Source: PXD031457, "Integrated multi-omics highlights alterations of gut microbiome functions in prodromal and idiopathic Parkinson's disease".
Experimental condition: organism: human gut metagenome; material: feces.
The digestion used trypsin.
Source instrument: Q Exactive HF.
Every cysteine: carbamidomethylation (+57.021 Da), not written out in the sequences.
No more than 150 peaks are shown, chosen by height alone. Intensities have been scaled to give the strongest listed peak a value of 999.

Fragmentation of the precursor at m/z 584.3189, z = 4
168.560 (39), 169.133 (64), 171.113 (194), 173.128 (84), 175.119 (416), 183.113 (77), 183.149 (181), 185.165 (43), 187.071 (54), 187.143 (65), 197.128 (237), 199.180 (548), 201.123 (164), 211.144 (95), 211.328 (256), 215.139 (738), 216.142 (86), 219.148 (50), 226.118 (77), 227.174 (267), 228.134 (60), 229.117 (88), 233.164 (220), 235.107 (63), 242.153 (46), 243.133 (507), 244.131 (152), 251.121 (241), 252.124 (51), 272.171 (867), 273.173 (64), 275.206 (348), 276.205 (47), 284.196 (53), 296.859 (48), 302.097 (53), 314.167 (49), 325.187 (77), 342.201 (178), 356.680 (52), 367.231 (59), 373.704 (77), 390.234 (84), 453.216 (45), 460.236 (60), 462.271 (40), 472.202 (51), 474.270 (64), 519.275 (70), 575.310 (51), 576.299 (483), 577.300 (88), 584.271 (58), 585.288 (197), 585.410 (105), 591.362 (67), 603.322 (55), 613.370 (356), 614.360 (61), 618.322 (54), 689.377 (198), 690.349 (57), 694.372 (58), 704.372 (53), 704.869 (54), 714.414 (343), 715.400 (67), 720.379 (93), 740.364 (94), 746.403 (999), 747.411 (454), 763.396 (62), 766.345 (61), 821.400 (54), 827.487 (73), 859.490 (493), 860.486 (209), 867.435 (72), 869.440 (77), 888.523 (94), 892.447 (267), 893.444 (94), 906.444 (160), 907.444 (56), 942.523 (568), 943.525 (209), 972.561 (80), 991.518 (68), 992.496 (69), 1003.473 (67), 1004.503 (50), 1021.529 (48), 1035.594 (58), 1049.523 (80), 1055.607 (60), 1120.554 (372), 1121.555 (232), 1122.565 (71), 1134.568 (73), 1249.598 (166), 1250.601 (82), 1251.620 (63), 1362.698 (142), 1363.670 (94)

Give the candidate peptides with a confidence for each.
IEAGIIHVGDEVEILGLGEDKK (prob. 99%)

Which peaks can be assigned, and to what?
215.139 (a2); 216.142 (a2 M+1); 228.134 (internal GLG); 243.133 (b2); 275.206 (y2); 284.196 (internal GII); 302.097 (internal GDE); 314.167 (b3); 342.201 (internal VEI); 373.704 (y7++); 390.234 (y3); 519.275 (y4); 576.299 (y5); 577.300 (y5 M+1); 689.377 (y6); 746.403 (y7); 747.411 (y7 M+1); 859.490 (y8); 869.440 (y16++); 972.561 (y9); 1021.529 (b20-H2O++); 1134.568 (b11); 1362.698 (b13)

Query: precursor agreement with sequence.
From the calculated m/z, 584.3192, an error of -0.6 ppm follows.

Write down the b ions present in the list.
b2, b3, b11 and b13.

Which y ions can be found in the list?
y2, y3, y4, y5, y6, y7, y8, y9 and y16.